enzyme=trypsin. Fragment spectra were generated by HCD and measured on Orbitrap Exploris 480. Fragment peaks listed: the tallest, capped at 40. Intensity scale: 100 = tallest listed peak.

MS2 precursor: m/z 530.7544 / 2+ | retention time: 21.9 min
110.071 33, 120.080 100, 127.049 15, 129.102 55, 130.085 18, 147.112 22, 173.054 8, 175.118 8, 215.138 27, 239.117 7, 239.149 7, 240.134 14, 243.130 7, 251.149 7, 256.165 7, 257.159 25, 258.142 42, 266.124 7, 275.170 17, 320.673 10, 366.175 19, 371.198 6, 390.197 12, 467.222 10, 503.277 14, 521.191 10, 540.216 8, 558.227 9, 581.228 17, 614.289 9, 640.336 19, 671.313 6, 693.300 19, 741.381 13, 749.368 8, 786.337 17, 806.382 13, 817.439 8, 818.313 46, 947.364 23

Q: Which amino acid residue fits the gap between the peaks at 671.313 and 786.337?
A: The spacing of 115.024 matches aspartate (D), whose residue mass is 115.027.

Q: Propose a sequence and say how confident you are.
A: GDFTHLDQK
Assignment confidence: very high, 99%

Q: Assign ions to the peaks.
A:
mz,ion
120.080,immonium F
129.102,y1-18
258.142,y2-17
110.071,immonium H
257.159,y2-18
147.112,y1
640.336,y5
366.175,int HLD
130.085,y1-17
275.170,y2
786.337,b7
503.277,y4
741.381,y6
390.197,y3
320.673,y5^2+
467.222,int THLD
558.227,b5
173.054,b2
540.216,b5-18
251.149,int HL
671.313,b6
371.198,y6^2+

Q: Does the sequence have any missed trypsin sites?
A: None present.

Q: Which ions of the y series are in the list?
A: y1, y2, y3, y4, y5 and y6.